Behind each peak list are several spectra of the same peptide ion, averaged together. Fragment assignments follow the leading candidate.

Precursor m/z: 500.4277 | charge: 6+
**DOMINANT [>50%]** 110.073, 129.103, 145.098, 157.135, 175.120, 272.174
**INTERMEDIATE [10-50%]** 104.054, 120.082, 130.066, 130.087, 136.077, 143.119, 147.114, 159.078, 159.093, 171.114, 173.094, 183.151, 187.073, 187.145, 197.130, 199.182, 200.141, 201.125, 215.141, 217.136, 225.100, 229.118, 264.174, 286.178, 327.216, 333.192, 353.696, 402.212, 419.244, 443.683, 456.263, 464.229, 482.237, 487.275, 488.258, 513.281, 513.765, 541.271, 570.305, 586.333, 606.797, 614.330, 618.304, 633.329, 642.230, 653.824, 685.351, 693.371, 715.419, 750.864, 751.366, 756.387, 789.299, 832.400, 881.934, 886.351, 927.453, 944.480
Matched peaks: y1 at 175.120, y5^2 at 353.696, y11^2 at 618.304, y12^2 at 653.824, y14^2 at 750.864, y15^2 at 832.400, y16^2 at 881.934, b4 at 487.275, imm(M) at 104.054, imm(H) at 110.073, imm(F) at 120.082, imm(Y) at 136.077, y14^2 M+1 at 751.366
Peptide call: MKNILAIQSHVVYGHAGNSAAEFPMRR
Conf.: 0.90
Modified residues: none
Formula: C131H209N41O36S2
Calculated mass: 2996.5225 Da
Backbone bonds with an ion: 8 of 26
Species: Escherichia coli

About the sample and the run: The origin of the sample is Escherichia coli. Fragmented using HCD.